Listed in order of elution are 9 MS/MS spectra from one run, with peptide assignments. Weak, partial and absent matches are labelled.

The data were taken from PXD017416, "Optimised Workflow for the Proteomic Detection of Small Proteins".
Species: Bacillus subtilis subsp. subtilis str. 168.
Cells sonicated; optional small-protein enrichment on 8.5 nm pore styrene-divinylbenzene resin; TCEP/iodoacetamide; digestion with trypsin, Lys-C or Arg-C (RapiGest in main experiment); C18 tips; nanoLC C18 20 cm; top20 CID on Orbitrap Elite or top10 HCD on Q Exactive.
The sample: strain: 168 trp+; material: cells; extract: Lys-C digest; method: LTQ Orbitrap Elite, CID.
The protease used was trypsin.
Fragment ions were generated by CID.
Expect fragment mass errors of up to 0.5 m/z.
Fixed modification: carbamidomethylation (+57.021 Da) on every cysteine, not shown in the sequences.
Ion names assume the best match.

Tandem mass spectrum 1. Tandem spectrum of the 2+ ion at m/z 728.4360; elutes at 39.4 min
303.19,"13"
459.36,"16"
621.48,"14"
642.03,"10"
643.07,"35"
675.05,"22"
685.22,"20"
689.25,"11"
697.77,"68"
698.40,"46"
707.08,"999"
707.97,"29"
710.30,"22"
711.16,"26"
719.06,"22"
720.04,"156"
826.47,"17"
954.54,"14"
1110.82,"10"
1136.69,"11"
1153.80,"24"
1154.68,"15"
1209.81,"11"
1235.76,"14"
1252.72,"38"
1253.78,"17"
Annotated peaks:
m/z 303.19: y3 +VGK
m/z 459.36: y5 +GV
m/z 1153.80: b10
m/z 1252.72: b11 +V
m/z 698.40: y7-H2O
m/z 1154.68: b10+i
m/z 1253.78: b11+i
First choice: [+43.0058]-VTQVLREKGVVGK, probability 0.20; VTQVLREK[+43.0058]GVVGK, probability 0.20
The fragments leave the site open.

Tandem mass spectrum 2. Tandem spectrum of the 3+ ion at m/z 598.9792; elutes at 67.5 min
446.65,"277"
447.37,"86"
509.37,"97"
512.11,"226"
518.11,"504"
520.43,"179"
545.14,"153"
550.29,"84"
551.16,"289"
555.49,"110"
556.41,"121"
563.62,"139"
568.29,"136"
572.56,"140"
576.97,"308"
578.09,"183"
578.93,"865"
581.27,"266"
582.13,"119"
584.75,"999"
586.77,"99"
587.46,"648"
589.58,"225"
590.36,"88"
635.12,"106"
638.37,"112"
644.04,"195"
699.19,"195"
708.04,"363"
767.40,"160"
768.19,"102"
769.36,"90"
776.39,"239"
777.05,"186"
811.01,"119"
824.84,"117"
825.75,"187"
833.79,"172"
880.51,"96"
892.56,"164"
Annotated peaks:
m/z 568.29: y4
m/z 587.46: y9²⁺
m/z 644.04: y10²⁺ +L
m/z 708.04: y11²⁺ +Q
m/z 776.39: y12²⁺ +H
m/z 518.11: y12³⁺
m/z 509.37: b4
m/z 824.84: b13²⁺
m/z 550.29: y4-H2O or b13³⁺
First choice: [+43.0058]-TVHQLFEETVQRHK, probability 0.80

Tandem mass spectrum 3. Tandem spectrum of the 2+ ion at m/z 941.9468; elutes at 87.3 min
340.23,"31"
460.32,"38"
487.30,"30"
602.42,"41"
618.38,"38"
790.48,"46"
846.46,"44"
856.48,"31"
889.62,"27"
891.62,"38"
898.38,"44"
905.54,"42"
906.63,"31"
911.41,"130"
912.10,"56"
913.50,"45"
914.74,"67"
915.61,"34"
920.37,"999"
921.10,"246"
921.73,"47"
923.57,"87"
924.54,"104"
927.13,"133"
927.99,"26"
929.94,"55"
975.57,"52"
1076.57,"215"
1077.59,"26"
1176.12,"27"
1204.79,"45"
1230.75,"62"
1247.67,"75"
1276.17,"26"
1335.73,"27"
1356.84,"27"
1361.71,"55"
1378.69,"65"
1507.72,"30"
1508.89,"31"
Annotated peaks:
m/z 460.32: y4
m/z 602.42: y6 +AA
m/z 846.46: y8 +ED
m/z 975.57: y9 +E
m/z 1076.57: y10 +T
m/z 1247.67: y11 +K[+43.0058]
m/z 1378.69: y12 +M
m/z 1230.75: y11-NH3
m/z 1361.71: y12-NH3
m/z 1507.72: y13-H2O
m/z 340.23: b5-H2O
m/z 487.30: b6-H2O
m/z 618.38: b7-H2O
m/z 790.48: b8-NH3
m/z 1335.73: b13-NH3
m/z 1077.59: y10+i
First choice: TGAGAFMK[+43.0058]TEEDAAELAK, probability 0.40

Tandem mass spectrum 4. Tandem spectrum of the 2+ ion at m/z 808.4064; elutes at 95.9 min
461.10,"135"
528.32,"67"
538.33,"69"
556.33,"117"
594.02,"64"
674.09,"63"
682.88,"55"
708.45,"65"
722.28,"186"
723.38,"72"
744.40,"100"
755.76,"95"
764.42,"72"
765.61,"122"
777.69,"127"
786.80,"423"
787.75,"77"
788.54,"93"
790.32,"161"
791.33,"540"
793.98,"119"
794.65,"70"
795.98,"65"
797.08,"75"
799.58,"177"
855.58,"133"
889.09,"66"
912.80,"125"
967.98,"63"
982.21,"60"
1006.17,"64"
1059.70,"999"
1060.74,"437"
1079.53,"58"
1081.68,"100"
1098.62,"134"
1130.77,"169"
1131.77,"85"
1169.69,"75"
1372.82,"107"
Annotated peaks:
m/z 708.45: y5
m/z 855.58: y6 +F
m/z 1098.62: y8 +NE
m/z 1169.69: y9 +A
m/z 1079.53: b9
m/z 1081.68: y8-NH3
m/z 744.40: b7-NH3
m/z 799.58: precursor-H2O²⁺
First choice: AVYLANEFK[+43.0058]ENFK, probability 0.35

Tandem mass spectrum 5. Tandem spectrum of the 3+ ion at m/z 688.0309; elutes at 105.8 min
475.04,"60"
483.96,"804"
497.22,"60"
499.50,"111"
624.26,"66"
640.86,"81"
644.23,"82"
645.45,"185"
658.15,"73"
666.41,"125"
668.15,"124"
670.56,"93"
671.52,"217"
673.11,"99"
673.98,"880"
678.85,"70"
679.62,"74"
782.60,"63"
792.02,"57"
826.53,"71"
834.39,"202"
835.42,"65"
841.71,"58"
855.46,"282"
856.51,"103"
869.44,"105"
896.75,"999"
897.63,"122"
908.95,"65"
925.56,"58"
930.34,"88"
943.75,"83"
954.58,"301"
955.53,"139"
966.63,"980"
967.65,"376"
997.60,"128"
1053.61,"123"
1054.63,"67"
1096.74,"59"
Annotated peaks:
m/z 624.26: y6
m/z 782.60: y8 +GT
m/z 869.44: y9 +S
m/z 966.63: y10 +P
m/z 483.96: y10²⁺
m/z 896.75: y17²⁺
m/z 834.39: b7
m/z 997.60: b8 +Y
m/z 499.50: b8²⁺
m/z 1096.74: b9 +V
m/z 930.34: b17²⁺
m/z 679.62: y13-H2O²⁺
m/z 640.86: b11²⁺ or y18³⁺
m/z 835.42: b7+i
m/z 967.65: y10+i
First choice: [+43.0058]-VKPGDFFYVPSGTVHAIGK, probability 0.35

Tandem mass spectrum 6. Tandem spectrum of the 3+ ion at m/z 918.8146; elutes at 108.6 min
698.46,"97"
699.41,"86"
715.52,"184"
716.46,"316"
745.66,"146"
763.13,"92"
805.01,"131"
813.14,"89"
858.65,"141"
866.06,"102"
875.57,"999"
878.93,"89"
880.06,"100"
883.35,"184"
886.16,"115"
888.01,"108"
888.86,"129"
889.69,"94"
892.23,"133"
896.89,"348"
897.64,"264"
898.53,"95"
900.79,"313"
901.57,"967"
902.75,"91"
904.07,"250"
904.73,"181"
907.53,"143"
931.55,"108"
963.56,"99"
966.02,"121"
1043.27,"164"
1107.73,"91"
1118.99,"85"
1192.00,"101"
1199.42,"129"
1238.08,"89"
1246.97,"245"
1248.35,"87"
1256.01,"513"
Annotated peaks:
m/z 858.65: y8
m/z 1192.00: y23²⁺
m/z 698.46: b13²⁺
m/z 763.13: b14²⁺ +E
m/z 1199.42: b23²⁺
m/z 1256.01: b24²⁺ +I
First choice: ANWPGNRNDVGTIESGNLITSISIPK picked at isotope +1, probability 0.70

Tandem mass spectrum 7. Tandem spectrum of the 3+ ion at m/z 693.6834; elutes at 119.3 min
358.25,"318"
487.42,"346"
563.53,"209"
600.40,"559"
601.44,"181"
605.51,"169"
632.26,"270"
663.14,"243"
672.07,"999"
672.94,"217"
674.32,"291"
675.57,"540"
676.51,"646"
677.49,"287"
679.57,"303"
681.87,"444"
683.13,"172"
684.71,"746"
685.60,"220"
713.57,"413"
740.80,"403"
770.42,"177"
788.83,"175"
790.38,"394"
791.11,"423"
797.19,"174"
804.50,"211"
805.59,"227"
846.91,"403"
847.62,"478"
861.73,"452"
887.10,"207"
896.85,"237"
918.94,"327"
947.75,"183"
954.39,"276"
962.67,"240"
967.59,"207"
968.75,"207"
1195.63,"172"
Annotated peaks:
m/z 358.25: y3 +NPK
m/z 487.42: y4 +E
m/z 600.40: y5 +I
m/z 713.57: y6 +L
m/z 804.50: b8
m/z 967.59: b9 +Y
m/z 1195.63: b11 +VE
m/z 740.80: b13²⁺ +K[+43.0058]L
m/z 797.19: b14²⁺ +I
m/z 861.73: b15²⁺ +E
m/z 918.94: b16²⁺ +N
m/z 601.44: y5+i
First choice: AAFGNDEVYVEK[+43.0058]LIENPK, probability 0.60; [+43.0058]-AAFGNDEVYVEKLIENPK, probability 0.25
The fragments leave the site open.
Taxon: Bacillus subtilis

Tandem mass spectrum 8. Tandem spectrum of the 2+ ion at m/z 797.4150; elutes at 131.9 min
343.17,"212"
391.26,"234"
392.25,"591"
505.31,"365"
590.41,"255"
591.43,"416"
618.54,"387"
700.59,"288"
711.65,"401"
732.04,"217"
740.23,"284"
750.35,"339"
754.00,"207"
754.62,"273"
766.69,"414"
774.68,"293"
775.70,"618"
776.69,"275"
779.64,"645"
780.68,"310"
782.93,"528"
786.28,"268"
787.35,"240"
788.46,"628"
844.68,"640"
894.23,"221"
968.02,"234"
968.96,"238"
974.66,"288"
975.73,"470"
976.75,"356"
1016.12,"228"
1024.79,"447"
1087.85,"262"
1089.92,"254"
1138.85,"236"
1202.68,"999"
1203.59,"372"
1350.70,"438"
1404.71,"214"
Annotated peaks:
m/z 392.25: y3 +MNK
m/z 505.31: y4 +I
m/z 618.54: y5 +L
m/z 774.68: y7 +GV
m/z 975.73: y9 +SN
m/z 1138.85: y10 +Y
m/z 343.17: b3 +[+43.0058]-GLE
m/z 1089.92: b10
m/z 1202.68: b11 +I
m/z 700.59: y6-NH3
m/z 591.43: a5
m/z 788.46: precursor-H2O²⁺
m/z 976.75: y9+i
m/z 1203.59: b11+i
First choice: [+43.0058]-GLELYSNGVLIMNK, probability 0.80

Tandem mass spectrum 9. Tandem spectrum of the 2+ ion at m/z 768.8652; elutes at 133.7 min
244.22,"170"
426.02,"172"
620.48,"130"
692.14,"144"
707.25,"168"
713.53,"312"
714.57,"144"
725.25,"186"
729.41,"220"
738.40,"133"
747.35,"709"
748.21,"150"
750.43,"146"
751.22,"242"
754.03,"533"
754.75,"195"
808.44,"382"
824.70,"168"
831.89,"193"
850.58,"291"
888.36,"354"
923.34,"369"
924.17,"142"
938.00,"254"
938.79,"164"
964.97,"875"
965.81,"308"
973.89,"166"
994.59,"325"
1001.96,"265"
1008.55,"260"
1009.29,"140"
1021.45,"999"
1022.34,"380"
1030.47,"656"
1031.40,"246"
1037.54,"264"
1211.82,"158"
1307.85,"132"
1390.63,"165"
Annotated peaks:
m/z 620.48: y5
m/z 707.25: y6 +S
m/z 808.44: y7 +T
m/z 994.59: y8 +W
m/z 1307.85: y11 +ANQ
m/z 729.41: b5
m/z 1390.63: b11
First choice: [+43.0058]-WANQWTSSSLWK, probability 0.40